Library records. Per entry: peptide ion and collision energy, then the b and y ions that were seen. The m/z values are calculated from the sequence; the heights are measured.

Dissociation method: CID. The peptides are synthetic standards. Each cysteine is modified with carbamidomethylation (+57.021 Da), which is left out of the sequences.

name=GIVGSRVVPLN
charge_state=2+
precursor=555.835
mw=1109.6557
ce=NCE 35
> {327.203, 20} (b4)
> {343.198, 699} (y3)
> {433.266, 30} (b9++)
> {442.266, 50} (y4)
> {470.782, 30} (y9++)
> {489.808, 70} (b10++)
> {669.404, 40} (b7)
> {768.473, 999} (b8)
> {841.489, 20} (y8)
> {978.609, 20} (b10)

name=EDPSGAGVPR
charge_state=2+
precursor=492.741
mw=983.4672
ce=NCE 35
> {245.077, 40} (b2)
> {272.172, 579} (y2)
> {371.240, 999} (y3)
> {428.262, 340} (y4)
> {429.162, 70} (b4)
> {486.183, 30} (b5)
> {499.299, 40} (y5)
> {556.320, 70} (y6)
> {557.220, 50} (b6)
> {614.242, 20} (b7)
> {643.352, 20} (y7)
> {713.310, 80} (b8)
> {740.405, 150} (y8)

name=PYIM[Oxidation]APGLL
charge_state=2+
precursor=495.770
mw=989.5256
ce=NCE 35
> {245.186, 30} (y2)
> {261.123, 20} (b2)
> {374.207, 70} (b3)
> {399.260, 739} (y4)
> {470.297, 310} (y5)
> {521.243, 350} (b4)
> {592.280, 759} (b5)
> {617.333, 70} (y6)
> {689.333, 20} (b6)
> {746.354, 170} (b7)
> {859.438, 999} (b8)

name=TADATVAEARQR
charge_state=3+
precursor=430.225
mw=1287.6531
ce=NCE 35
> {173.092, 100} (b2)
> {265.662, 20} (y4++)
> {288.119, 30} (b3)
> {359.156, 10} (b4)
> {365.701, 10} (y6++)
> {465.759, 90} (y8++)
> {501.278, 140} (y9++)
> {559.272, 999} (b6)
> {594.310, 60} (y11++)

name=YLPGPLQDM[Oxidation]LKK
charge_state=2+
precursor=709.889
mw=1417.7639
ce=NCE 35
> {494.778, 20} (y8++)
> {535.327, 20} (y4)
> {571.816, 999} (y10++)
> {628.358, 10} (y11++)
> {988.550, 10} (y8)
> {1142.624, 70} (y10)

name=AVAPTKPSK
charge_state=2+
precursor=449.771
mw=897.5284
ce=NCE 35
> {147.113, 20} (y1)
> {171.113, 180} (b2)
> {242.150, 120} (b3)
> {329.200, 240} (y6++)
> {331.198, 40} (y3)
> {364.719, 999} (y7++)
> {414.253, 70} (y8++)
> {440.250, 240} (b5)
> {560.340, 50} (y5)
> {568.345, 20} (b6)
> {657.393, 470} (y6)
> {728.430, 270} (y7)
> {752.430, 20} (b8)

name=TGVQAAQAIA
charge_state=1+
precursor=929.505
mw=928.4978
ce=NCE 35
> {402.235, 10} (y4)
> {457.241, 10} (b5)
> {528.278, 60} (b6)
> {656.336, 60} (b7)
> {672.367, 20} (y7)
> {727.373, 350} (b8)
> {771.436, 10} (y8)
> {840.457, 999} (b9)

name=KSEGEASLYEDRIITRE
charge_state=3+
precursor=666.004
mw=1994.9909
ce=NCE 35
> {394.243, 80} (y6++)
> {451.756, 90} (y7++)
> {518.293, 10} (y4)
> {597.809, 20} (y9++)
> {631.377, 20} (y5)
> {654.351, 70} (y10++)
> {697.867, 50} (y11++)
> {733.386, 140} (y12++)
> {787.478, 30} (y6)
> {796.402, 10} (b14++)
> {797.907, 40} (y13++)
> {826.418, 260} (y14++)
> {890.939, 310} (y15++)
> {934.455, 999} (y16++)
> {1094.500, 20} (b10)
> {1209.527, 10} (b11)

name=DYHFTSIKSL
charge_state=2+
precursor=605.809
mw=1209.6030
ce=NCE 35
> {219.134, 120} (y2)
> {279.098, 30} (b2)
> {324.700, 30} (y6++)
> {332.640, 20} (b5++)
> {347.229, 170} (y3)
> {376.156, 40} (b6++)
> {398.234, 80} (y7++)
> {416.156, 240} (b3)
> {460.313, 60} (y4)
> {466.764, 829} (y8++)
> {496.745, 100} (b8++)
> {540.261, 999} (b9++)
> {547.345, 230} (y5)
> {548.295, 689} (y9++)
> {563.225, 170} (b4)
> {648.393, 190} (y6)
> {664.273, 120} (b5)
> {751.305, 100} (b6)
> {795.461, 320} (y7)
> {864.389, 240} (b7)
> {932.520, 80} (y8)
> {992.484, 270} (b8)
> {1079.516, 40} (b9)

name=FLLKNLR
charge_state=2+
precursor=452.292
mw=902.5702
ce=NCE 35
> {175.119, 50} (y1)
> {261.160, 340} (b2)
> {265.674, 30} (y4++)
> {288.203, 40} (y2)
> {322.216, 360} (y5++)
> {374.244, 40} (b3)
> {378.758, 310} (y6++)
> {402.246, 340} (y3)
> {502.339, 20} (b4)
> {530.341, 559} (y4)
> {616.382, 10} (b5)
> {643.425, 999} (y5)
> {729.466, 20} (b6)
> {756.509, 30} (y6)